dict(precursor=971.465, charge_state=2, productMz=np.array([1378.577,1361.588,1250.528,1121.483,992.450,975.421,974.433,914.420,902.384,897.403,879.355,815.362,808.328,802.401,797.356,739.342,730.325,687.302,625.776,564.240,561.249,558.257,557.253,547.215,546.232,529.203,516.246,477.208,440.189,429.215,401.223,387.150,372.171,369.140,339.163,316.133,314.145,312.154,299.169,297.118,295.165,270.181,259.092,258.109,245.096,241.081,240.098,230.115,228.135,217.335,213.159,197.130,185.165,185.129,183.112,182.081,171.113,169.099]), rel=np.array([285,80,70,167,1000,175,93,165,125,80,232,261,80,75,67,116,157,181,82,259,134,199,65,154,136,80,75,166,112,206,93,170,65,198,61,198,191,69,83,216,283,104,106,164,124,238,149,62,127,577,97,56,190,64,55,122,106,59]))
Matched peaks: [(171.11, "internal-VA"), (182.08, "y1"), (185.13, "internal-AI"), (185.17, "internal-VI-CO"), (213.16, "internal-VI"), (228.14, "internal-QV"), (230.12, "internal-EQ-CO"), (240.10, "internal-EQ-H2O"), (241.08, "internal-EE-H2O"), (245.10, "internal-PM[Oxidation]"), (258.11, "internal-EQ"), (259.09, "internal-EE"), (270.18, "internal-VAV"), (295.17, "y2"), (297.12, "b3-NH3"), (299.17, "internal-QVA"), (314.15, "b3"), (316.13, "internal-PM[Oxidation]A"), (369.14, "internal-EEQ-H2O"), (387.15, "internal-EEQ"), (429.22, "internal-PM[Oxidation]AI"), (477.21, "b4"), (546.23, "b5-H2O"), (547.22, "b5-NH3"), (558.26, "internal-PM[Oxidation]AIE"), (564.24, "b5"), (687.30, "internal-PM[Oxidation]AIEE"), (808.33, "b7"), (815.36, "b8-CH4SO"), (879.36, "b8"), (974.43, "b9-H2O"), (975.42, "b9-NH3"), (992.45, "b9"), (1121.48, "b10"), (1250.53, "b11"), (1378.58, "b12")]
Rank 1: QGQYSPM[Oxidation]AIEEQVAVIY, 99%
Backbone bonds with an ion: 11 of 16
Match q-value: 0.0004
Observed mass: 1940.915 Da
Peptide ends: one end was not made by the enzyme
Order not shown by the fragments: Q1-Q3, P6-M7, V13-V15

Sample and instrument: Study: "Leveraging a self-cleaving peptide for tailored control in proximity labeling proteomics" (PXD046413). Origin (species): Homo sapiens. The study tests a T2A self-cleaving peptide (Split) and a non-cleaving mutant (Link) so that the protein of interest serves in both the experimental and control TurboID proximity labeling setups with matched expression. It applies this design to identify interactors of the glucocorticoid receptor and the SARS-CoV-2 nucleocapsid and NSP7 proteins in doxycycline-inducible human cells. Conditions of this sample: material: cells; extract: streptavidin pull-down of biotinylated proteins. The proteins underwent trypsin digestion. MS/MS acquired on Q Exactive HF. Fragment m/z values are singly charged equivalents where a charge could be assigned, and as recorded otherwise.